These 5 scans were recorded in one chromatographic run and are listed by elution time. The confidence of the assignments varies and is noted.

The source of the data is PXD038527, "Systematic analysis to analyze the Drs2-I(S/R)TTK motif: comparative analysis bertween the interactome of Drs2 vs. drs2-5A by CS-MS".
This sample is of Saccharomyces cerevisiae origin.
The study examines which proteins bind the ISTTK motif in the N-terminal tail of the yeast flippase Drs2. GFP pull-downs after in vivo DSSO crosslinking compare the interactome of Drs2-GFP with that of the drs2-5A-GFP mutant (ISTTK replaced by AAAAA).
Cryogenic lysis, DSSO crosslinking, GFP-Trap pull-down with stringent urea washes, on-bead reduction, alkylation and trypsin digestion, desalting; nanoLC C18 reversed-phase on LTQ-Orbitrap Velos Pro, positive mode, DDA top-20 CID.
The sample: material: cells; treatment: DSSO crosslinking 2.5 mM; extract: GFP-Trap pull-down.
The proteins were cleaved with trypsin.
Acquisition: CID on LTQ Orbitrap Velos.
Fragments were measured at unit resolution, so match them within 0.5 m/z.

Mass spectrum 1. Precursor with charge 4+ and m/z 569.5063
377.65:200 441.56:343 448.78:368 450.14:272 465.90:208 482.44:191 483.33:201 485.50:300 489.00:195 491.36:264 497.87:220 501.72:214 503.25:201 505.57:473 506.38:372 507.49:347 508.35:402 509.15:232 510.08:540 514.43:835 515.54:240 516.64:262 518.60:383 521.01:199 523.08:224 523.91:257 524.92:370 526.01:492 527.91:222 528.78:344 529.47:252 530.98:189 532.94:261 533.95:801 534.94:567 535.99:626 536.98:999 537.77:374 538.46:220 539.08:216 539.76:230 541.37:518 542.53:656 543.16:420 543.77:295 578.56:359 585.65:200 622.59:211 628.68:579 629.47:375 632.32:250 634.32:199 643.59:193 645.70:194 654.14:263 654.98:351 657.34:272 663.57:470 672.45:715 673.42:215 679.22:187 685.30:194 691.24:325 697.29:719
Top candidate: DATSQEN(deam)GQSTQQQQPPHHR
Est. probability: 0.85
Other possibilities: none of these, 0.15
Modifications: deamidation on N7
Formula: C90H139N33O37
Intensity explained: 5%
Backbone bonds with an ion: 3 of 19
Protein match: RNA-binding protein SRO9 (SRO9, P25567)
Protein positions: 157-176
Neutral mass: 2273.996 Da
Stretches of unproven order: D1-Q5, N7-Q9, S10-R20
Fragment ions:
377.65 200 ?
441.56 343 ?
448.78 368 ?
450.14 272 ?
465.90 208 ?
482.44 191 ?
483.33 201 ?
485.50 300 ?
489.00 195 ?
491.36 264 ?
497.87 220 ?
501.72 214 ?
503.25 201 b(5)
505.57 473 ?
506.38 372 ?
507.49 347 ?
508.35 402 ?
509.15 232 ?
510.08 540 ?
514.43 835 ?
515.54 240 ?
516.64 262 ?
518.60 383 ?
521.01 199 ?
523.08 224 ?
523.91 257 ?
524.92 370 ?
526.01 492 ?
527.91 222 ?
528.78 344 ?
529.47 252 ?
530.98 189 ?
532.94 261 ?
533.95 801 ?
534.94 567 ?
535.99 626 ?
536.98 999 ?
537.77 374 ?
538.46 220 ?
539.08 216 ?
539.76 230 ?
541.37 518 ?
542.53 656 ?
543.16 420 ?
543.77 295 ?
578.56 359 ?
585.65 200 ?
622.59 211 ?
628.68 579 ?
629.47 375 ?
632.32 250 b(6)
634.32 199 ?
643.59 193 ?
645.70 194 ?
654.14 263 ?
654.98 351 ?
657.34 272 ?
663.57 470 ?
672.45 715 y(11)++
673.42 215 ?
679.22 187 ?
685.30 194 ?
691.24 325 ?
697.29 719 ?

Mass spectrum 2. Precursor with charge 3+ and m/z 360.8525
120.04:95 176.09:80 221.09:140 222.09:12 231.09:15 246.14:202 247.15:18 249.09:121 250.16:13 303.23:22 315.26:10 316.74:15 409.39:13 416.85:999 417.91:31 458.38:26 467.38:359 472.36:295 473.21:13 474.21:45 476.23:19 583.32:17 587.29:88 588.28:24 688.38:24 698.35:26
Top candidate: FTISRDN(deam)AR
Est. probability: 0.95
Other possibilities: none
Modifications: deamidation on N7
Formula: C45H73N15O16
Intensity explained: 75%
Backbone bonds with an ion: 4 of 8
Neutral mass: 1079.536 Da
Stretches of unproven order: I3-R5, D6-N7, A8-R9
Fragment ions:
120.04 95 Imm-F
176.09 80 ?
221.09 140 a(2)
222.09 12 ?
231.09 15 ?
246.14 202 y(2)
247.15 18 ?
249.09 121 b(2)
250.16 13 ?
303.23 22 b(5)++
315.26 10 ?
316.74 15 ?
409.39 13 ?
416.85 999 y(7)++
417.91 31 ?
458.38 26 ?
467.38 359 y(8)++
472.36 295 ?
473.21 13 ?
474.21 45 ?
476.23 19 y(4)
583.32 17 ?
587.29 88 b(5)-H2O
588.28 24 ?
688.38 24 ?
698.35 26 ?

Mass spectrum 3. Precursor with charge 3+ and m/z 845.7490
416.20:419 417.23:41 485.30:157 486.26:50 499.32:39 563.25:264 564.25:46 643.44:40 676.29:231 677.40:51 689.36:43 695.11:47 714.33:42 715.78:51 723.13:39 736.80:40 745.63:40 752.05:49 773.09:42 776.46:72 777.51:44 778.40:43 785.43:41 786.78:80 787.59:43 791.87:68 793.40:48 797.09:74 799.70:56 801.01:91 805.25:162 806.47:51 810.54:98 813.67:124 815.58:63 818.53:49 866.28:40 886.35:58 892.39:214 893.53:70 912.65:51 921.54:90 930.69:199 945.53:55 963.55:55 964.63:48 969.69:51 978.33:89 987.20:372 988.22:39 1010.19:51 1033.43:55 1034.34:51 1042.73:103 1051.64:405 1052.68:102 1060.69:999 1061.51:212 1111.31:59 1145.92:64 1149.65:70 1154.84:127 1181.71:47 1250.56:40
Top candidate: NLSSN(deam)GKLAGTGALTGEASELM(ox)PGSR
Est. probability: 0.85
Other possibilities: N(deam)LSSNGKLAGTGALTGEASELM(ox)PGSR, 0.05
Modifications: deamidation on N5 and oxidation on M22
Formula: C103H175N31O41S
Intensity explained: 60%
Backbone bonds with an ion: 9 of 25
Protein match: Mitochondrial FAD-linked sulfhydryl oxidase ERV1 (ERV1, P27882)
Protein positions: 52-77
Neutral mass: 2534.225 Da
Stretches of unproven order: N1-L2, S3-A9, G10-L14, T15-E17, P23-R26
Fragment ions (best match):
416.20 419 y(4)
417.23 41 y(4) isotope
485.30 157 ?
486.26 50 ?
499.32 39 ?
563.25 264 y(5)
564.25 46 y(5) isotope
643.44 40 b(14)++
676.29 231 y(6)
677.40 51 y(6) isotope
689.36 43 ?
695.11 47 ?
714.33 42 ?
715.78 51 ?
723.13 39 ?
736.80 40 ?
745.63 40 ?
752.05 49 ?
773.09 42 ?
776.46 72 ?
777.51 44 ?
778.40 43 ?
785.43 41 ?
786.78 80 b(17)++
787.59 43 ?
791.87 68 ?
793.40 48 ?
797.09 74 ?
799.70 56 ?
801.01 91 ?
805.25 162 y(7)
806.47 51 ?
810.54 98 ?
813.67 124 b(18)-H2O++
815.58 63 ?
818.53 49 ?
866.28 40 ?
886.35 58 b(9)
892.39 214 y(8)
893.53 70 y(8) isotope
912.65 51 ?
921.54 90 b(20)-H2O++
930.69 199 b(20)++
945.53 55 ?
963.55 55 y(9)
964.63 48 ?
969.69 51 ?
978.33 89 ?
987.20 372 b(21)++
988.22 39 ?
1010.19 51 ?
1033.43 55 ?
1034.34 51 ?
1042.73 103 ?
1051.64 405 b(22)-H2O++
1052.68 102 ?
1060.69 999 b(22)++
1061.51 212 ?
1111.31 59 ?
1145.92 64 ?
1149.65 70 ?
1154.84 127 y(24)++
1181.71 47 ?
1250.56 40 y(12)

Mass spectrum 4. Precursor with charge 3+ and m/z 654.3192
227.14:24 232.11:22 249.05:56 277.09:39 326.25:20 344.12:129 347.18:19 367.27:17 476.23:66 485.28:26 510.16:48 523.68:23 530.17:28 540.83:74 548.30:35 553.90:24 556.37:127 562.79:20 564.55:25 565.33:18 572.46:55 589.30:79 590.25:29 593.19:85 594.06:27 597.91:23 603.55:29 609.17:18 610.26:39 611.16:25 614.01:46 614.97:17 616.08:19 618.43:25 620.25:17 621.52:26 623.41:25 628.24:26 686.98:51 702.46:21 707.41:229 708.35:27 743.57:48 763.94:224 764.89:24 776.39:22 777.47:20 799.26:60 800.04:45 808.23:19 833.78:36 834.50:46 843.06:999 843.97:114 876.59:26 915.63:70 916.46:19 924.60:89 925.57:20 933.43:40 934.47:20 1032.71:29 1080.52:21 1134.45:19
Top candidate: IYSALIDGHC(cam)EILEN(deam)GR
Est. probability: 0.98
Other possibilities: none
Modifications: carbamidomethylation on C10 and deamidation on N15
Formula: C84H133N23O29S
Intensity explained: 54%
Backbone bonds with an ion: 9 of 16
Protein match: 1,3-beta-glucan synthase component GSC2 (GSC2, P40989)
Protein positions: 1066-1082
Neutral mass: 1959.936 Da
Stretches of unproven order: S3-A4, I6-D7, G8-E11, E14-N15, G16-R17
Fragment ions:
227.14 24 ?
232.11 22 y(2)
249.05 56 ?
277.09 39 b(2)
326.25 20 ?
344.12 129 ?
347.18 19 ?
367.27 17 ?
476.23 66 y(4)
485.28 26 ?
510.16 48 ?
523.68 23 ?
530.17 28 ?
540.83 74 ?
548.30 35 b(5)
553.90 24 ?
556.37 127 ?
562.79 20 ?
564.55 25 ?
565.33 18 ?
572.46 55 ?
589.30 79 y(5)
590.25 29 y(5) isotope
593.19 85 y(10)++
594.06 27 ?
597.91 23 ?
603.55 29 ?
609.17 18 ?
610.26 39 ?
611.16 25 ?
614.01 46 ?
614.97 17 ?
616.08 19 ?
618.43 25 ?
620.25 17 ?
621.52 26 ?
623.41 25 ?
628.24 26 ?
686.98 51 b(12)++
702.46 21 y(6)
707.41 229 y(12)++
708.35 27 ?
743.57 48 b(13)++
763.94 224 y(13)++
764.89 24 ?
776.39 22 b(7)
777.47 20 ?
799.26 60 ?
800.04 45 ?
808.23 19 ?
833.78 36 ?
834.50 46 ?
843.06 999 y(15)++
843.97 114 ?
876.59 26 ?
915.63 70 ?
916.46 19 ?
924.60 89 y(16)++
925.57 20 ?
933.43 40 ?
934.47 20 ?
1032.71 29 ?
1080.52 21 ?
1134.45 19 ?

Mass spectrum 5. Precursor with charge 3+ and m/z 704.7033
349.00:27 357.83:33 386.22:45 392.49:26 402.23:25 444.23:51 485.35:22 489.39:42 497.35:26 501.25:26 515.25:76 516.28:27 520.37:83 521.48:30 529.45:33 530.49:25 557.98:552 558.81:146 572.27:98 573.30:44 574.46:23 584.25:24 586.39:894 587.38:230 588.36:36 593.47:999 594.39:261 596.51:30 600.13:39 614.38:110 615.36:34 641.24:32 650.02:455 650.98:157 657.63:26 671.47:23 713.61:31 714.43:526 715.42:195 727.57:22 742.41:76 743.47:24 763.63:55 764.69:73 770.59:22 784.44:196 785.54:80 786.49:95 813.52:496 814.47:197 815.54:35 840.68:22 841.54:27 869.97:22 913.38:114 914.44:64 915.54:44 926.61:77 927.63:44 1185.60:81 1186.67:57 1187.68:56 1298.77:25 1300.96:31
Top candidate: WGAGTLAGPDGSRTASPLELR
Est. probability: 0.75
Other possibilities: none of these, 0.25
Neutral mass: 2111.088 Da
Fragment ions:
349.00 27 ?
357.83 33 ?
386.22 45 ?
392.49 26 ?
402.23 25 ?
444.23 51 ?
485.35 22 ?
489.39 42 ?
497.35 26 ?
501.25 26 ?
515.25 76 ?
516.28 27 ?
520.37 83 ?
521.48 30 ?
529.45 33 ?
530.49 25 ?
557.98 552 ?
558.81 146 ?
572.27 98 ?
573.30 44 ?
574.46 23 ?
584.25 24 ?
586.39 894 b(6)
587.38 230 b(6) isotope
588.36 36 ?
593.47 999 ?
594.39 261 ?
596.51 30 ?
600.13 39 ?
614.38 110 ?
615.36 34 ?
641.24 32 ?
650.02 455 ?
650.98 157 ?
657.63 26 ?
671.47 23 ?
713.61 31 ?
714.43 526 b(8) or y(6)
715.42 195 ?
727.57 22 ?
742.41 76 ?
743.47 24 ?
763.63 55 ?
764.69 73 ?
770.59 22 ?
784.44 196 ?
785.54 80 ?
786.49 95 ?
813.52 496 ?
814.47 197 ?
815.54 35 ?
840.68 22 ?
841.54 27 ?
869.97 22 ?
913.38 114 b(19)++
914.44 64 ?
915.54 44 ?
926.61 77 ?
927.63 44 ?
1185.60 81 ?
1186.67 57 ?
1187.68 56 ?
1298.77 25 ?
1300.96 31 ?